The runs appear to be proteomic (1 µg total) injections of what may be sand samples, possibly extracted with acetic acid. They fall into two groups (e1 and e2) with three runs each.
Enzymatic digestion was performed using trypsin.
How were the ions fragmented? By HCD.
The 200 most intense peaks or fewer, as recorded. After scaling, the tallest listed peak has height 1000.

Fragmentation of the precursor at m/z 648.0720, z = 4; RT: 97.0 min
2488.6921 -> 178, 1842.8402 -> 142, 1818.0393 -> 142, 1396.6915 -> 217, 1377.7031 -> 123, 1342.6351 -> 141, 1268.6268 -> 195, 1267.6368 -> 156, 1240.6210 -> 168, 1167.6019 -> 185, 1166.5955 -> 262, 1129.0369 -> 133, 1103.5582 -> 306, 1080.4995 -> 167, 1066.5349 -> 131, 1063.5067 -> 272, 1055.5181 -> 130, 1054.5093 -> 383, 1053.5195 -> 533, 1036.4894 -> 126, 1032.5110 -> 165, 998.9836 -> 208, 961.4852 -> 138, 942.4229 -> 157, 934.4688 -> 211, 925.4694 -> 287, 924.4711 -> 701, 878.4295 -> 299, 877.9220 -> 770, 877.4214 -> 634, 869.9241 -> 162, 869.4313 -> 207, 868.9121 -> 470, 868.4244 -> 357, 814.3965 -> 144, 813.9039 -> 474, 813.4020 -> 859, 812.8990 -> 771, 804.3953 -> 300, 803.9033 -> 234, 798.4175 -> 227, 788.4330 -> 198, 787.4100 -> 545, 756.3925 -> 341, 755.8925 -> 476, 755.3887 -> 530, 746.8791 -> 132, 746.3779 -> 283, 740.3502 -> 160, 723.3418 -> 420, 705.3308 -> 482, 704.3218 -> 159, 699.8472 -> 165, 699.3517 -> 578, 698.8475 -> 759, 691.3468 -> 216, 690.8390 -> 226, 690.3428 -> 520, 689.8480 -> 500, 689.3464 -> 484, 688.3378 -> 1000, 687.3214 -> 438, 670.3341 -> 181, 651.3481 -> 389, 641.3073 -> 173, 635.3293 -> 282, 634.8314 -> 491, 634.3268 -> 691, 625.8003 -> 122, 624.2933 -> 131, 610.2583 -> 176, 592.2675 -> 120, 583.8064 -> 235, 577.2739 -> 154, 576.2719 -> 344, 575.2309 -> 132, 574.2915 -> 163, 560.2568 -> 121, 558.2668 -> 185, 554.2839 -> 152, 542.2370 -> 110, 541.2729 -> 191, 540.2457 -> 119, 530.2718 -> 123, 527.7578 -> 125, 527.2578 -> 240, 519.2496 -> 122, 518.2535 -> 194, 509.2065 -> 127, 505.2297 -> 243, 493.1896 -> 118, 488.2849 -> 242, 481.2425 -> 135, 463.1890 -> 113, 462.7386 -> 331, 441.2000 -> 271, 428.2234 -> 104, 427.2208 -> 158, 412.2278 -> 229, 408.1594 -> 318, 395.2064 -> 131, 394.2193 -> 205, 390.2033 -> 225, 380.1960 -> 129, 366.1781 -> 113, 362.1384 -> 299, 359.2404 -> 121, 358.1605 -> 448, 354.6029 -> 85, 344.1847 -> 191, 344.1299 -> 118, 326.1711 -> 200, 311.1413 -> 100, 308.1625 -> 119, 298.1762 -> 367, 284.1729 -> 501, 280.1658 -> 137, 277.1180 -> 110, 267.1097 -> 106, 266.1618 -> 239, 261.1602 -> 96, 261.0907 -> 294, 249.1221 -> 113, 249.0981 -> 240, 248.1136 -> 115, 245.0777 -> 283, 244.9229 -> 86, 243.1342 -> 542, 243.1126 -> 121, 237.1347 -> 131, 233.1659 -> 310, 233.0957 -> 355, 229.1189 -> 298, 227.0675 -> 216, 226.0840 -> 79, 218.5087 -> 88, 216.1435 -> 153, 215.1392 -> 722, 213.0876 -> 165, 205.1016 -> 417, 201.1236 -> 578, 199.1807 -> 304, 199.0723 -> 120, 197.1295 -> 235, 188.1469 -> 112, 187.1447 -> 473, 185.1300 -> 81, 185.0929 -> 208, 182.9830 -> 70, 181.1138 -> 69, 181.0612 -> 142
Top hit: LTTMEFLEDLETLEHVFEQHK, probability 99%
Modified residues: none; Monoisotopic mass: 2588.2469 Da; Mass error: +4.6 ppm; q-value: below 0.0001
Fragment annotation: 688.3378: y5; 813.4020: y13²⁺ iso1; 812.8990: y13²⁺; 877.9220: y14²⁺ iso1; 698.8475: y11²⁺; 215.1392: b2; 924.4711: y7; 634.3268: y10²⁺; 877.4214: y14²⁺; 201.1236: DL-CO internal; 699.3517: y11²⁺ iso1; 787.4100: y6; 243.1342: LE internal; 1053.5195: y8; 755.3887: y12²⁺; 690.3428: y11-NH3²⁺; 284.1729: y2; 689.8480: y11-H2O²⁺; 634.8314: y10²⁺ iso1; 689.3464: y5 iso1; 705.3308: b6-H2O; 755.8925: y12²⁺ iso1; 813.9039: y13²⁺ iso2; 187.1447: a2; 868.9121: y14-NH3²⁺; 358.1605: LED internal; 723.3418: b6; 205.1016: TM-CO internal; 298.1762: b3-H2O; 868.4244: y14-H2O²⁺; 233.0957: TM internal; 576.2719: b5; 756.3925: y12²⁺ iso2; 462.7386: y7²⁺; 408.1594: MEF internal; 233.1659: FL-CO internal; 804.3953: y13-NH3²⁺; 362.1384: TME internal; 878.4295: y14²⁺ iso2; 229.1189: DL internal; 261.0907: ME internal; 925.4694: y7 iso1; 746.3779: y12-H2O²⁺; 245.0777: ED internal; 635.3293: y10²⁺ iso2; 1063.5067: y17-NH3²⁺; 1166.5955: y9; 505.2297: FLED internal; 527.2578: y8²⁺; 249.0981: EH-H2O internal; 266.1618: y2-H2O; 197.1295: b2-H2O; 583.8064: y9²⁺; 803.9033: y13-H2O²⁺; 412.2278: y3; 690.8390: y11-NH3²⁺ iso1; 390.2033: EFL internal; 1396.6915: y11; 227.0675: ED-H2O internal; 691.3468: y11-NH3²⁺ iso2; 998.9836: y16-NH3²⁺; 394.2193: y3-H2O; 326.1711: LET-H2O internal; 518.2535: y8-H2O²⁺; 541.2729: y4; 344.1847: LET internal; 558.2668: b5-H2O; 1167.6019: y9 iso1; 670.3341: y5-H2O; 1080.4995: b9; 699.8472: y11²⁺ iso2; 1267.6368: y10; 577.2739: b5 iso1; 216.1435: b2 iso1; 481.2425: TLEH internal; 1129.0369: y18-NH3²⁺; 746.8791: y12-H2O²⁺ iso1; 395.2064: y3-NH3; 237.1347: HV internal; 380.1960: LEH internal; 509.2065: TMEF internal; 1036.4894: y8-NH3; 527.7578: y8²⁺ iso1; 519.2496: EFLE internal; 625.8003: y10-NH3²⁺; 344.1299: TME-H2O internal; 463.1890: TTME internal; 366.1781: EHV internal; 249.1221: EF-CO internal; 188.1469: a2 iso1; 277.1180: EF internal; 542.2370: FEQH internal; 267.1097: EH internal; 261.1602: FL internal